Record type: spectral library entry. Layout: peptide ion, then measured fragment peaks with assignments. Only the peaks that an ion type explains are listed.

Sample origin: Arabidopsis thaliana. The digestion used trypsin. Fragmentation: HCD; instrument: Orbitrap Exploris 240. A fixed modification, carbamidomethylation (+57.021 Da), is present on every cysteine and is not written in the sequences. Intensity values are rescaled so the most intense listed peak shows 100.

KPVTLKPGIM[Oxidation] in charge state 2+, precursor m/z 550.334
166.054	44	y1
226.156	33	b2
298.178	20	internal-PVT
307.214	25	b3-H2O
325.221	16	b3
411.261	22	b8^2
433.212	100	y4
477.283	23	y9-H2O^2
486.277	33	y9^2
518.333	46	precursor-CH4SO^2
539.357	30	b5
541.321	33	precursor-H2O^2
561.308	17	y5
674.398	16	y6
775.444	70	y7
874.508	30	y8
907.566	23	y9-CH4SO
971.564	69	y9
Probability correct: 98%